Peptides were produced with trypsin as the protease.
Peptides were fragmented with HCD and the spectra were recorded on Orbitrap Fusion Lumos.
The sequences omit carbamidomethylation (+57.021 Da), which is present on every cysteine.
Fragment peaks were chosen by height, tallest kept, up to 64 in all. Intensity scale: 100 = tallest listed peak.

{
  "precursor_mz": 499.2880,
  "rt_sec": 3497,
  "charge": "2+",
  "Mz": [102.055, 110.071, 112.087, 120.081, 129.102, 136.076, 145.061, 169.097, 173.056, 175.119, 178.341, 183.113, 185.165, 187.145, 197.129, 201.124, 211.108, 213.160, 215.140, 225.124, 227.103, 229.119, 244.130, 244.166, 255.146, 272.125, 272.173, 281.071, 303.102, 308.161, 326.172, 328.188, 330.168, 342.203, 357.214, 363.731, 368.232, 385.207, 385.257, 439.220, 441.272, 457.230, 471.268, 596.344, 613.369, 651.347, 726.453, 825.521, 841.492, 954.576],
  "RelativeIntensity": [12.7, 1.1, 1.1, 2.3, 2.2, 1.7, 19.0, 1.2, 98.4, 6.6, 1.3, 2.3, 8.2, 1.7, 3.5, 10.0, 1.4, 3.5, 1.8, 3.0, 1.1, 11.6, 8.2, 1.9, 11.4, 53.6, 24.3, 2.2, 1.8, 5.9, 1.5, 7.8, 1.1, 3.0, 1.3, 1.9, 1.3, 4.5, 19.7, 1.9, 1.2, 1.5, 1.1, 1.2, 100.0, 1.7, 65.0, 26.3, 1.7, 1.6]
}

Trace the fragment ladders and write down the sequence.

The uncharged mass of the precursor at m/z 499.2880 (2+) is 996.561 Da.

Take water plus a proton (19.018) as the start and read the y series from the C-terminus:
y1 175.119: +156.101 = R
y2 272.173: +97.054 = P
y3 385.257: +113.084 = L/I
y5 613.369: +228.112 = a gap, perhaps D + L/I, or E + V, or M + P
y6 726.453: +113.084 = L/I
y7 825.521: +99.068 = V
Step from the final y ion to the whole peptide (MH+): 172.05 = a gap, perhaps D + G

Reading from the N-terminal end, the b series starts at a proton (1.007):
b? 173.056: +172.049 = a gap, perhaps D + G
b? 272.125: +99.069 = V
b? 385.207: +113.082 = L/I

That gives <172.049>VL<228.112>LPR; these steps do not settle the rest. L stands for leucine or isoleucine, which have the same mass.

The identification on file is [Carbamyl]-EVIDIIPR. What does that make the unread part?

Gap 172.049 -> [Carbamyl]-E (172.048)
Gap 228.112 -> DI (228.111)
The whole peptide comes to 996.560 Da, against 996.561 measured.

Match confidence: 90%
Marked peaks: {"175.119": "y1", "272.173": "y2", "385.257": "y3", "613.369": "y5", "726.453": "y6", "363.731": "y6^2", "825.521": "y7", "173.056": "b1", "272.125": "b2", "385.207": "b3", "255.146": "y2-NH3", "368.232": "y3-NH3", "596.344": "y5-NH3", "145.061": "a1", "244.130": "a2", "357.214": "a3", "185.165": "VI-CO internal", "201.124": "ID-CO internal", "213.160": "VI internal", "229.119": "ID internal", "328.188": "VID internal", "342.203": "IDI internal", "441.272": "VIDI internal", "102.055": "imm E", "112.087": "imm R-NH3"}